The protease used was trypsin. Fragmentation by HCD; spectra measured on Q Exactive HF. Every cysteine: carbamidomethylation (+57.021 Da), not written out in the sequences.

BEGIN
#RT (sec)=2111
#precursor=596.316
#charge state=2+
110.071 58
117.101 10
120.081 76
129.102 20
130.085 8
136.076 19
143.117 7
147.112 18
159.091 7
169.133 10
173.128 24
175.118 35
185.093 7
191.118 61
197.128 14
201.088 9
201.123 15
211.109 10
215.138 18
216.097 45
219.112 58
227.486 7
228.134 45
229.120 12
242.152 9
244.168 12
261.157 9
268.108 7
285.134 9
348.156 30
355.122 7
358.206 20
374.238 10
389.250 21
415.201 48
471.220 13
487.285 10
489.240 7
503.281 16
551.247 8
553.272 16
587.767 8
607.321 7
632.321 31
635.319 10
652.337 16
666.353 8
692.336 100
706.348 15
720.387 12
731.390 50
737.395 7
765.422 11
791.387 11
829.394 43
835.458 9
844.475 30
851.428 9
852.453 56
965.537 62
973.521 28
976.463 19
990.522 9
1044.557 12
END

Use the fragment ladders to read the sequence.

The precursor appears at m/z 596.316 with charge 2+; its neutral mass is 1190.617 Da.

y fragments, read from the C-terminus, starting with one water and one proton (19.018):
y1 147.112: +128.094 = K
y3 374.238: +227.126 = possibly A + R, or L/I + N, or Q + V (order not shown)
y4 503.281: +129.043 = E
y5 632.321: +129.040 = E
y6 731.390: +99.069 = V
y7 844.475: +113.085 = L/I
y8 973.521: +129.046 = E
y9 1044.557: +71.036 = A
Step from the final y ion to the whole peptide (MH+): 147.07 = F

Stepping through the b ions from the N-terminus, beginning from a proton (1.007):
b2 219.112: +218.105 = possibly A + F (order not shown)
b3 348.156: +129.044 = E

These singly charged ions give only part of the sequence: FAELVEE{227.126}K. L is written for L/I.

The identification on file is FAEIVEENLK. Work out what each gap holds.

The gap of 227.126 is NL, calculated 227.127.
Whole peptide: calculated 1190.618 Da, measured 1190.617.

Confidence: 99%
Assignments:
imm F 120.081
a2 191.118
b2 219.112
y6 731.390
y5 632.321
b3 348.156
y7 844.475
y8 973.521
y1-18 129.102
y1 147.112
y4 503.281
y9 1044.557
y3 374.238
y1-17 130.085